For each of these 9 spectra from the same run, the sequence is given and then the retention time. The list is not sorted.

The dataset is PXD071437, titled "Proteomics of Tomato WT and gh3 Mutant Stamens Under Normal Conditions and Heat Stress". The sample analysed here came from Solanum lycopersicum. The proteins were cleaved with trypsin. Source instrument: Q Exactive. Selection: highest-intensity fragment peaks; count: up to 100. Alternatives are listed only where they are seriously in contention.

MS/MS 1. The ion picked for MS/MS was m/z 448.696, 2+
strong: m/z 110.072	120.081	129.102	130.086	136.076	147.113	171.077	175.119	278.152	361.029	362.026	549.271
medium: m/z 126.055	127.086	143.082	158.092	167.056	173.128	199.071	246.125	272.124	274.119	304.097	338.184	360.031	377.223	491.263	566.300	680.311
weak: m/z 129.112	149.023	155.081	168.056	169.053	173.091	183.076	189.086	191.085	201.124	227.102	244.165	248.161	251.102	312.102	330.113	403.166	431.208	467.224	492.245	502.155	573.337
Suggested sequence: ESMGDVMK
Estimated confidence: almost certain, 99%
Peak identities: 129.102 y1-H2O+ | 130.086 y1-NH3+ | 147.113 y1+ | 189.086 a2+ | 199.071 b2-H2O+ | 272.124 internal GDV | 278.152 y2+ | 304.097 internal MGD | 330.113 b3-H2O+ | 377.223 y3+ | 403.166 internal MGDV | 492.245 y4+ | 549.271 y5+ | 680.311 y6+
Eluted at 37.5 min

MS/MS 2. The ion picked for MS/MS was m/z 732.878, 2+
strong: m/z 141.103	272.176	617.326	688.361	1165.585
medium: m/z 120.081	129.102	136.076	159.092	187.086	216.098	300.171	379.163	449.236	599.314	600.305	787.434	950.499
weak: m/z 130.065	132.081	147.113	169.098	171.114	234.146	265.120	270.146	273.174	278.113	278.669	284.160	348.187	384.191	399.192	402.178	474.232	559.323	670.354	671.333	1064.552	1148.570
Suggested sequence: IWTNYVAPATNSK
Estimated confidence: almost certain, 99%
Peak identities: 129.102 y1-H2O+ | 136.076 imm(Y) | 141.103 internal AP-CO | 147.113 y1+ | 159.092 imm(W) | 169.098 internal AP | 171.114 internal VA | 216.098 internal TN | 234.146 y2+ | 270.146 internal PAT | 272.176 a2+ | 278.113 internal NY | 300.171 b2+ | 348.187 y3+ | 379.163 internal TNY | 384.191 internal PATN | 402.178 internal WTN | 449.236 y4+ | 599.314 y6-H2O+ | 600.305 y6-NH3+ | 617.326 y6+ | 670.354 y7-H2O+ | 671.333 y7-NH3+ | 688.361 y7+ | 787.434 y8+ | 950.499 y9+ | 1064.552 y10+ | 1148.570 y11-NH3+ | 1165.585 y11+
Eluted at 55.9 min

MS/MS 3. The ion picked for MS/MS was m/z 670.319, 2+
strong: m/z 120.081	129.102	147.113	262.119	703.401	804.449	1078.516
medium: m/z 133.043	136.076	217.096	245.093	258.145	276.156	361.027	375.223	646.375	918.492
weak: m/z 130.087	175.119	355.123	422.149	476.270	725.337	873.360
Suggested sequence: FNC[Carbamidomethyl]NTGGTLVEK
Estimated confidence: almost certain, 99%
Peak identities: 120.081 imm(F) | 129.102 y1-H2O+ | 130.087 y1-NH3+ | 133.043 imm(C(cam)) | 147.113 y1+ | 245.093 b2-NH3+ | 258.145 y2-H2O+ | 262.119 b2+ | 276.156 y2+ | 375.223 y3+ | 422.149 b3+ | 646.375 y6+ | 703.401 y7+ | 804.449 y8+ | 918.492 y9+ | 1078.516 y10+
Eluted at 40.0 min

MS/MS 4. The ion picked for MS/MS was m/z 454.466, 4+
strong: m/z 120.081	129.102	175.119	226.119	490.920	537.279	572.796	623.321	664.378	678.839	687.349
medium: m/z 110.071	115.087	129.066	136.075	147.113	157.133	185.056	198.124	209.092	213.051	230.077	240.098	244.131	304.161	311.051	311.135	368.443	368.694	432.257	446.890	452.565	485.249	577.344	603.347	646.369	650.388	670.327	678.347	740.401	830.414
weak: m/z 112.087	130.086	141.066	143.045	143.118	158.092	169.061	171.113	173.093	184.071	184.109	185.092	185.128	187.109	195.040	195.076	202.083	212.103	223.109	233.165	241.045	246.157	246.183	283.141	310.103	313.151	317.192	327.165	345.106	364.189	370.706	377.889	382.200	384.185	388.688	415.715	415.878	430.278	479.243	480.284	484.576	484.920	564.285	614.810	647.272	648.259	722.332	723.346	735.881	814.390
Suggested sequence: NDDPQTASRPWDKER
Estimated confidence: almost certain, 99%
Peak identities: 112.087 imm(R-NH3) | 158.092 y1-NH3+ | 175.119 y1+ | 202.083 a2+ | 213.051 b2-NH3+ | 230.077 b2+ | 304.161 y2+ | 327.165 internal PQT | 345.106 b3+ | 368.443 y12++++ | 368.694 y12++++ iso1 | 382.200 y9+++ | 415.715 y6++ | 415.878 y10+++ | 432.257 y3+ | 485.249 y7-NH3++ | 490.920 y12+++ | 537.279 y8++ | 564.285 y9-NH3++ | 572.796 y9++ | 614.810 y10-NH3++ | 623.321 y10++ | 678.347 y11-H2O++ | 678.839 y11-NH3++ | 687.349 y11++ | 735.881 y12++ | 830.414 y6+
Eluted at 32.4 min

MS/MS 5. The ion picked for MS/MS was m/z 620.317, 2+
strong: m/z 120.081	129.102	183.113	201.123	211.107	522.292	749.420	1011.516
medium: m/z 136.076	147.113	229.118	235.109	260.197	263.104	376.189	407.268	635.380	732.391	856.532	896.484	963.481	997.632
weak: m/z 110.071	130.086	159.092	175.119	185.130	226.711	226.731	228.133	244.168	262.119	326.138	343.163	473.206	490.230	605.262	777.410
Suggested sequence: EVDFNIDFLK
Estimated confidence: almost certain, 99%
Peak identities: 120.081 imm(F) | 129.102 y1-H2O+ | 130.086 y1-NH3+ | 147.113 y1+ | 201.123 a2+ | 211.107 b2-H2O+ | 228.133 internal NI | 229.118 b2+ | 235.109 internal DF-CO | 260.197 y2+ | 262.119 internal FN | 263.104 internal DF | 326.138 b3-H2O+ | 343.163 internal NID | 376.189 internal IDF | 407.268 y3+ | 473.206 b4-H2O+ | 490.230 internal DFNI | 522.292 y4+ | 605.262 b5+ | 635.380 y5+ | 732.391 y6-NH3+ | 749.420 y6+ | 896.484 y7+ | 1011.516 y8+
Eluted at 89.3 min

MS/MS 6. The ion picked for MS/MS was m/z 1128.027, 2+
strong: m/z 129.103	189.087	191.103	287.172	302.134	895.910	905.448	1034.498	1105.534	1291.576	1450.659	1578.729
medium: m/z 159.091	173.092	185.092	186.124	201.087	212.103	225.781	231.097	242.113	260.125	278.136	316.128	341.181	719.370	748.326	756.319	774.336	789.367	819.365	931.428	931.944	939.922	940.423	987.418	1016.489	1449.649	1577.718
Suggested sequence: TGKPTSFWEAGESAQTEAVSTA
Estimated confidence: almost certain, 99%
Peak identities: 159.091 imm(W) | 173.092 y2-H2O+ | 186.124 internal GK | 189.087 internal TS | 191.103 y2+ | 201.087 internal EA | 231.097 internal TE | 260.125 y3-H2O+ | 278.136 y3+ | 287.172 b3+ | 302.134 internal TEA | 316.128 internal WE | 719.370 b7+ | 748.326 internal PTSFWE | 789.367 b15++ | 895.910 b17-NH3++ | 905.448 b8+ | 931.428 b18-NH3++ | 939.922 b18++ | 940.423 b18++ iso1 | 1016.489 b9-H2O+ | 1034.498 b9+ | 1105.534 b10+ | 1291.576 b12+ | 1449.649 b14+ | 1577.718 b15+
Eluted at 65.1 min

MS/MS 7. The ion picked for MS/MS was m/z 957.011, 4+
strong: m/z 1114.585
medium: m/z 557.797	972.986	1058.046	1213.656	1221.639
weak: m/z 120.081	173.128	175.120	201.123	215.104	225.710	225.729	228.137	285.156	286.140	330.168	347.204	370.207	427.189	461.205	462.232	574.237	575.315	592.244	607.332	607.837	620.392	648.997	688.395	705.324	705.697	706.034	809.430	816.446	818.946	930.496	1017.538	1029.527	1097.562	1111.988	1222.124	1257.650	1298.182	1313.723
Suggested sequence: SLEMMLTSKPVKGEEAVNLGLVDAVVPSNQLLDTAR
Estimated confidence: almost certain, 99%
Peak identities: 173.128 a2+ | 175.120 y1+ | 201.123 b2+ | 215.104 internal VD | 228.137 internal NL | 285.156 internal AVN | 286.140 internal VDA | 330.168 b3+ | 347.204 y3+ | 461.205 b4+ | 462.232 y4+ | 557.797 y10++ | 574.237 b5-H2O+ | 575.315 y5+ | 592.244 b5+ | 607.332 y11++ | 607.837 y11++ iso1 | 648.997 b18+++ | 688.395 y6+ | 705.324 b6+ | 705.697 b20+++ | 816.446 y7+ | 930.496 y8+ | 972.986 b18++ | 1017.538 y9+ | 1029.527 b19++ | 1058.046 b20++ | 1097.562 y10-NH3+ | 1114.585 y10+ | 1213.656 y11+ | 1221.639 b23++ | 1298.182 b25-NH3++
Eluted at 96.5 min

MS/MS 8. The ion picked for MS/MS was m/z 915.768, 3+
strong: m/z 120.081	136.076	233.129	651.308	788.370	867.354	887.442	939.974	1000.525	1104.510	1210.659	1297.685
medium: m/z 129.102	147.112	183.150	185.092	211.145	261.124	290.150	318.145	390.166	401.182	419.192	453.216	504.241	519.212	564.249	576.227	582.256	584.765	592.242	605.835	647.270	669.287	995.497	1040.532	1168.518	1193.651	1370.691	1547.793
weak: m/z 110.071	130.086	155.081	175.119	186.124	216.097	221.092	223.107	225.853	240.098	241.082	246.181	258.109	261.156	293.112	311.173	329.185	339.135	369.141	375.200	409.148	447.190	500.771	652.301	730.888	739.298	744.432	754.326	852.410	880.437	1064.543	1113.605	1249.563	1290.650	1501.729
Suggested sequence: YGPYEEQPSFSYSPIIVHFENNK
Estimated confidence: almost certain, 99%
Peak identities: 110.071 imm(H) | 120.081 imm(F) | 129.102 y1-H2O+ | 130.086 y1-NH3+ | 136.076 imm(Y) | 147.112 y1+ | 155.081 internal GP | 183.150 internal PI-CO | 185.092 internal PS | 211.145 internal PI | 221.092 b2+ | 233.129 internal PY-CO | 240.098 internal EQ-H2O | 258.109 internal EQ | 261.124 internal PY | 261.156 y2+ | 290.150 a3+ | 293.112 internal YE | 318.145 b3+ | 375.200 y3+ | 390.166 internal PYE | 419.192 internal PSFS | 447.190 internal GPYE | 500.771 y8++ | 504.241 y4+ | 519.212 internal PYEE | 582.256 internal PSFSY | 592.242 b5-H2O+ | 605.835 y10++ | 647.270 internal PYEEQ | 651.308 y5+ | 669.287 internal PSFSYS | 730.888 y12++ | 739.298 b6+ | 788.370 y6+ | 867.354 b7+ | 887.442 y7+ | 939.974 y16++ | 995.497 y17-NH3++ | 1000.525 y8+ | 1113.605 y9+ | 1193.651 y10-NH3+ | 1210.659 y10+ | 1297.685 y11+ | 1547.793 y13+
Eluted at 85.1 min

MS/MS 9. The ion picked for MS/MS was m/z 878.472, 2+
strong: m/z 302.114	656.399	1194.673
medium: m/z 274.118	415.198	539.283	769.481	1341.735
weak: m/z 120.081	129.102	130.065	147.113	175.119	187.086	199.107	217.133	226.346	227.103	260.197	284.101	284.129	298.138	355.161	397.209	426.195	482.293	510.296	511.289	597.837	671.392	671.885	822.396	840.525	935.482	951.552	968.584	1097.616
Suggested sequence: DWIFPEQALPADLIK
Estimated confidence: almost certain, 99%
Peak identities: 120.081 imm(F) | 129.102 y1-H2O+ | 147.113 y1+ | 199.107 internal PE-CO | 227.103 internal PE | 260.197 y2+ | 274.118 a2+ | 284.101 b2-H2O+ | 302.114 b2+ | 355.161 internal PEQ | 397.209 internal LPAD | 415.198 b3+ | 426.195 internal PEQA | 510.296 internal PADLI | 539.283 internal PEQAL | 597.837 y11++ | 656.399 y6+ | 769.481 y7+ | 840.525 y8+ | 951.552 y9-NH3+ | 968.584 y9+ | 1097.616 y10+ | 1194.673 y11+ | 1341.735 y12+
Eluted at 103.8 min